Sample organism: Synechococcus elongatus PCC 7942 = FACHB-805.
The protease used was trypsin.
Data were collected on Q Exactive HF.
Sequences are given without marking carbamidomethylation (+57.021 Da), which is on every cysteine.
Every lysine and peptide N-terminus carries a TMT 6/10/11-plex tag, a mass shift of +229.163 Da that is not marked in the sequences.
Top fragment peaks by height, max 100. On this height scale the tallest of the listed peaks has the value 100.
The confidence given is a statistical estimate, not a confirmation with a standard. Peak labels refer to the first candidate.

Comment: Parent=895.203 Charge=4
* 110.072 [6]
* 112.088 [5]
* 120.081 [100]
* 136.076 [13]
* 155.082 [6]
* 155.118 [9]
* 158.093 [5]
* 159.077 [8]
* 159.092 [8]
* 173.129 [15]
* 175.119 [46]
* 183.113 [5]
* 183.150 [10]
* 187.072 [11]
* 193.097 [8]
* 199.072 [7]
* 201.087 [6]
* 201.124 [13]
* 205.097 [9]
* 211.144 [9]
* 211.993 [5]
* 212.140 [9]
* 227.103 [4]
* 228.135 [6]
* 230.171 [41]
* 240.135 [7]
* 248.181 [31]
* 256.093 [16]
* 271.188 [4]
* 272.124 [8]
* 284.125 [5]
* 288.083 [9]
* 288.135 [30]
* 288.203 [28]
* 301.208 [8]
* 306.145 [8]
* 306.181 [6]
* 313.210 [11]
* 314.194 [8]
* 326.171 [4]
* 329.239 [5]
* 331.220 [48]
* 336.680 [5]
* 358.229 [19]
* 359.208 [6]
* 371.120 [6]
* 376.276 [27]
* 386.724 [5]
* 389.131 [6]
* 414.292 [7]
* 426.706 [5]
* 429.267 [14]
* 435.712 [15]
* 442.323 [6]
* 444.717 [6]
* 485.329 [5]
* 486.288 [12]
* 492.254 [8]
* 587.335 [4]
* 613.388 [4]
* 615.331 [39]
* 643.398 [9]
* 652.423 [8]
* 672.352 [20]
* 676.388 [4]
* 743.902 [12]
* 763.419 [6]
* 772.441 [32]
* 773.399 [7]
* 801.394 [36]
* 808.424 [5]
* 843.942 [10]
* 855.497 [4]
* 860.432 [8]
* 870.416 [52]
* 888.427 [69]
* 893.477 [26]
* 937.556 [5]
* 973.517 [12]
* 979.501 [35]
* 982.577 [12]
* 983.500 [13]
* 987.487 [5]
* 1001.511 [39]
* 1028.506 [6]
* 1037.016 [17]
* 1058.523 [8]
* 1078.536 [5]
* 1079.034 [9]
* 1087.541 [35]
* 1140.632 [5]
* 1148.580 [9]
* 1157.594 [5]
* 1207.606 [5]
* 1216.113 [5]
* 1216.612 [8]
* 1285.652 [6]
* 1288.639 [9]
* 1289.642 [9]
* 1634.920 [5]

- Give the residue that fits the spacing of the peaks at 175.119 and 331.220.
  They sit 156.101 apart, and that matches arginine (R) (residue mass 156.101).

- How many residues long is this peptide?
  Residues: 32.

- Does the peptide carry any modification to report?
  No.

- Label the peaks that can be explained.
  175.12,y1
331.22,y2
743.90,y13^2+
808.42,y14^2+
843.94,y15^2+
893.48,y16^2+
979.50,y18^2+
358.23,b1
429.27,b2
486.29,b3
615.33,b4
672.35,b5
801.39,b6
888.43,b7
1001.51,b8
1148.58,b9
158.09,y1-17
313.21,y2-18
314.19,y2-17
987.49,y8-17
1058.52,y9-17
1157.59,y10-17
1285.65,y11-17
1078.54,y20-17^2+
870.42,b7-18
983.50,b8-18
1288.64,b11-18
587.34,a4
773.40,a6
860.43,a7
973.52,a8
159.08,int. GT
173.13,int. SI-28
183.11,int. SI-18
187.07,int. GE
201.09,int. AE
201.12,int. SI
205.10,int. FG
228.14,int. QV
272.12,int. GDV
288.14,int. FGT-18
306.15,int. FGT
112.09,imm. R-17
120.08,imm. F
230.17,whole tag
1079.03,y20-17^2+ iso1
1289.64,b11-18 iso1

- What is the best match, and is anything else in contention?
  QAGEGESIFGTVTNGDVAEAIQVATTQEVDRR
Confidence in the match: firm, 99%

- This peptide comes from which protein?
  Large ribosomal subunit protein bL9 (rplI, Q31K30), residues 87 to 118.